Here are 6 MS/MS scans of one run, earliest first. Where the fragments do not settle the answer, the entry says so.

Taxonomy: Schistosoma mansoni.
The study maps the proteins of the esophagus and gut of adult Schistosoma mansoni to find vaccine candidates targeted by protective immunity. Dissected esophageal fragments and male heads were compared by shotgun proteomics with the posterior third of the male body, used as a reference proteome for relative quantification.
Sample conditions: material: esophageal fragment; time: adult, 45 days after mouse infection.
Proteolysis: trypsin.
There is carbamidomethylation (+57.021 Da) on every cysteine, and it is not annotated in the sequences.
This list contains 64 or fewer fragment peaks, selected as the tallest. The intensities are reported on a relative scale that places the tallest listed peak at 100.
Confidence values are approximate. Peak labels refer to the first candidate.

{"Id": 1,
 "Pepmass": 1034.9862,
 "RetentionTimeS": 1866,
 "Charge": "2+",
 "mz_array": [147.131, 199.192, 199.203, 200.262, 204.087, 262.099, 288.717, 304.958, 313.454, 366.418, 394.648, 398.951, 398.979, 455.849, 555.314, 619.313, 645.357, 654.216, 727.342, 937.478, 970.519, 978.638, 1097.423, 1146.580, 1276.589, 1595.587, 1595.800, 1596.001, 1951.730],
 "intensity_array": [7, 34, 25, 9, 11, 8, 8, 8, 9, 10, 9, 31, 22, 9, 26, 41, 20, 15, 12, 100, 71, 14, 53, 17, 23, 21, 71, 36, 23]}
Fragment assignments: no ion series assigned
Suggested sequence: no peptide assigned
Neutral mass: 2067.958 Da

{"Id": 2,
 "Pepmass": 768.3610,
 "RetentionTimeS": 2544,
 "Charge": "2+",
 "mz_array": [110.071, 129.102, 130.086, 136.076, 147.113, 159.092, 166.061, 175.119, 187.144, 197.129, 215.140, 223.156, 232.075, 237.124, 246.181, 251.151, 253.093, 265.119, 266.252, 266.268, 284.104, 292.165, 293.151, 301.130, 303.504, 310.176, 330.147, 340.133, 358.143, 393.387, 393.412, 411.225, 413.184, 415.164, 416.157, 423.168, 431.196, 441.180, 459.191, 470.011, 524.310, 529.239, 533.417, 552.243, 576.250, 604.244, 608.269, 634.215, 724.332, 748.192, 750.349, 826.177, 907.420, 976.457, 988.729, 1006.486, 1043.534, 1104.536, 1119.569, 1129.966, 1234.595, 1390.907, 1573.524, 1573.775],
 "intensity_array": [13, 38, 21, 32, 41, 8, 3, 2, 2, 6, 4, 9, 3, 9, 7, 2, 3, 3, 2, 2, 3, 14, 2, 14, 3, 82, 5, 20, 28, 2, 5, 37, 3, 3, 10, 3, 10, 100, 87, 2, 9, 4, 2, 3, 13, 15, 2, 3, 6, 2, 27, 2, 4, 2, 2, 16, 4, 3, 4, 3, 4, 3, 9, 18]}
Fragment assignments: no ion series assigned
Suggested sequence: no confident match
Neutral mass: 1534.707 Da

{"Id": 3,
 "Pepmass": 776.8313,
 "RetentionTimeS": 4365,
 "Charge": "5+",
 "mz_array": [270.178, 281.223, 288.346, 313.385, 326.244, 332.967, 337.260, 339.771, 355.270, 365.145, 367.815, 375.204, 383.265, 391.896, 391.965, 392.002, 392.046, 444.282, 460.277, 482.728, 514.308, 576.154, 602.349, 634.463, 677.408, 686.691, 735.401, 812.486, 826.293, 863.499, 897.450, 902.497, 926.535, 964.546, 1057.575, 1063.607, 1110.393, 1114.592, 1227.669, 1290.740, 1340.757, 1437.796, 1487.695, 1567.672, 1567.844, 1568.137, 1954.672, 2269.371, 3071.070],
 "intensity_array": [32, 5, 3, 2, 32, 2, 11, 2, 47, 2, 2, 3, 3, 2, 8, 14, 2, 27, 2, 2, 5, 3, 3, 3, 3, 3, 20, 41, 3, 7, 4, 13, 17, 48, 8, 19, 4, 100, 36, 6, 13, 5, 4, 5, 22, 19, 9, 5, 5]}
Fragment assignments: no ion series assigned
Suggested sequence: unassigned
Neutral mass: 3879.120 Da

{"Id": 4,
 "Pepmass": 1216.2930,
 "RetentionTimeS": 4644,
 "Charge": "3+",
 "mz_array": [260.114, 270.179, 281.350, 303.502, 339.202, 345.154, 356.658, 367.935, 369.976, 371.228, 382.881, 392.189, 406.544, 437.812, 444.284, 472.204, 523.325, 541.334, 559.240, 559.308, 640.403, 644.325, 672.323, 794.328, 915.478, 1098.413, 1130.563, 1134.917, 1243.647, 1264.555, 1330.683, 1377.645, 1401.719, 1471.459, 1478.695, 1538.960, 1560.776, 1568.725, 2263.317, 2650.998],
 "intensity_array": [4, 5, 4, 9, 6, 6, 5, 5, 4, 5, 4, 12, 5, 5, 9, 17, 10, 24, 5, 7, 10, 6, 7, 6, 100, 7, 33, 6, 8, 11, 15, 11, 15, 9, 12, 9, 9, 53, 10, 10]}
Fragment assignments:
* 339.202 = b4-H2O+
* 371.228 = int GSLI
* 444.284 = y4+
* 472.204 = int PSTAD
* 523.325 = b6-H2O+
* 541.334 = b6+
* 559.308 = y5+
* 640.403 = b7+
* 915.478 = y9+
* 1130.563 = y11+
* 1243.647 = y12+
* 1330.683 = y13+
* 1401.719 = y14+
Suggested sequence: VGSLIAVLATPDEHWQEVAASAASLSQPSTADSIPK (strong)
Molecular formula: C160H256N42O55; Backbone bonds with an ion: 9 of 35; Neutral mass: 3645.857 Da; Order taken from the database: V1-A6, L8-A22, S26-Q27, P28-A31, S33-K36

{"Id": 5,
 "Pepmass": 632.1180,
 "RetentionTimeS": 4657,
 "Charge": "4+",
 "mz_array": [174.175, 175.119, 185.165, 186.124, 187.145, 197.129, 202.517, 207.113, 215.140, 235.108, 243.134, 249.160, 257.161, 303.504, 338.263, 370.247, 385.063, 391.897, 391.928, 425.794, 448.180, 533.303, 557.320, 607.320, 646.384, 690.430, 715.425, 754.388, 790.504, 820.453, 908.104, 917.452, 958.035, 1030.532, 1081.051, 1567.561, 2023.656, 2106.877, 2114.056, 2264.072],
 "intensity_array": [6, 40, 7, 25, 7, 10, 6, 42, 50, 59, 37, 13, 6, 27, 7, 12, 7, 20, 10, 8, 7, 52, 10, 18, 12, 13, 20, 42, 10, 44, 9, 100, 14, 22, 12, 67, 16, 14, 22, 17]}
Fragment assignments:
* 175.119 = y1+
* 215.140 = a2+
* 243.134 = b2+
* 257.161 = int AGK
* 370.247 = int KIQ
* 533.303 = y5+
* 646.384 = y6+
* 715.425 = y13++
* 820.453 = y8+
Suggested sequence: LEAGKIQLQDLRNILSSISTGIR (strong)
Molecular formula: C109H193N33O35; Backbone bonds with an ion: 6 of 22; Neutral mass: 2524.443 Da; Order taken from the database: L1-E2, A3-D10, L11-L15, S19-I22
Looks chimeric with: SFIYFFLGDR/2 at m/z 632.82, with b2+ 235.108, y5+ 607.320, y6+ 754.388, y7+ 917.452, y8+ 1030.532

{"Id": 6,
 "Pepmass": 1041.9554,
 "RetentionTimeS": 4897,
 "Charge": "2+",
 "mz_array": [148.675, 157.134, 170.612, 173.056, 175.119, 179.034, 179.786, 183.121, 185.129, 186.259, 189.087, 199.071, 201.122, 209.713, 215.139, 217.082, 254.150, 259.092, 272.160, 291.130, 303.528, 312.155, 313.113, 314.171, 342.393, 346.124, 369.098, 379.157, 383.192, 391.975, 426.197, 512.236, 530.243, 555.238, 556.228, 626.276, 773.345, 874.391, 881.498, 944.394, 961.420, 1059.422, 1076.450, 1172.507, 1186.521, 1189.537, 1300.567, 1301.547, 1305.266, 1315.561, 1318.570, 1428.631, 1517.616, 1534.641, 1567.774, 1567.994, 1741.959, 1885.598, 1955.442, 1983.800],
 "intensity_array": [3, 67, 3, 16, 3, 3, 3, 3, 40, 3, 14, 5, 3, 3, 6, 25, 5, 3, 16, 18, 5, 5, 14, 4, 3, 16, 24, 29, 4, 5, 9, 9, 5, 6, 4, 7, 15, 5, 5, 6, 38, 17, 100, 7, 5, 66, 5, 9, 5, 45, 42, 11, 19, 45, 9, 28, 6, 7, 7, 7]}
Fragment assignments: no ion series assigned
Suggested sequence: none found
Neutral mass: 2081.896 Da